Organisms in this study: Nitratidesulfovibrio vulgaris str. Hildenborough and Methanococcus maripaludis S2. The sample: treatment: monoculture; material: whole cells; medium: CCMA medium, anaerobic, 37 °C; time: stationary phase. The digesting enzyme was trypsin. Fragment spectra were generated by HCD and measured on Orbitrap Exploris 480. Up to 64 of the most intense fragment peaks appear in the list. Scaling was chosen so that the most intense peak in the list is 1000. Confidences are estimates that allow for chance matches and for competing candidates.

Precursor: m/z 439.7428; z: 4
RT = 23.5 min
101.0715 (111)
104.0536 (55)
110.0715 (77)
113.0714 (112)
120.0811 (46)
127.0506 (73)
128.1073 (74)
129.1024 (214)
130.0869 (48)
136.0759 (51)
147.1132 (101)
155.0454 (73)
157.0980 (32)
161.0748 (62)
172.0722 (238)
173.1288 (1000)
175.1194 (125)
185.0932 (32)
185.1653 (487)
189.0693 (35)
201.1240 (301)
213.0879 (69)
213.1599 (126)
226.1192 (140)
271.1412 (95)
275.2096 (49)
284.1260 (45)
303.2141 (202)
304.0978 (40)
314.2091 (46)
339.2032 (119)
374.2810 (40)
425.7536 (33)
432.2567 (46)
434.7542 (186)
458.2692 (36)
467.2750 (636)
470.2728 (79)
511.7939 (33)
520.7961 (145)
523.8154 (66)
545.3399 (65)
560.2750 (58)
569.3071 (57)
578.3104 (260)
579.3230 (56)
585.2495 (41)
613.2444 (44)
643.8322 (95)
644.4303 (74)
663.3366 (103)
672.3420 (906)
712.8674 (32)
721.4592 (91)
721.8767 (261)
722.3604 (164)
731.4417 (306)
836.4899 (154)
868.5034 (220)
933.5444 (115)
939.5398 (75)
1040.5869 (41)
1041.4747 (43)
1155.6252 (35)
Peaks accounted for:
ion	m/z
M immonium	104.0536
H immonium	110.0715
internal VG-CO	129.1024
internal VG	157.0980
internal GM-CO	161.0748
a2	173.1288
y1	175.1194
internal VI-CO	185.1653
internal GM	189.0693
b2	201.1240
internal VI	213.1599
y2	303.2141
internal GMD	304.0978
b3	314.2091
y7-H2O²⁺	425.7536
y3	432.2567
y7²⁺	434.7542
y8²⁺	470.2728
y9-H2O²⁺	511.7939
y9²⁺	520.7961
y4	545.3399
y10-H2O²⁺	569.3071
y10²⁺	578.3104
y11²⁺	643.8322
y12-H2O²⁺	663.3366
y12²⁺	672.3420
y13-H2O²⁺	712.8674
y13²⁺	721.8767
y6	731.4417
y7	868.5034
y8	939.5398
y9	1040.5869
Candidates:
1. TVIVGMDTAHSVLEKR 99%
PTMs: none | Calculated mass: 1754.9349 Da | Mass error: +4.1 ppm | Matched intensity: 65% | Bonds covered: 13 of 15 | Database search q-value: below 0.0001 | Organism: Methanococcus maripaludis | Residues the ladder does not order: T1-V2, S11-V12
Apparently also in the isolation window: GNVLPDAYLVKK, charge 3, m/z 439.59; its peaks: y1 147.1132, b2 172.0722, b3 271.1412, y2 275.2096, y6 721.4592, y7 836.4899, y8 933.5444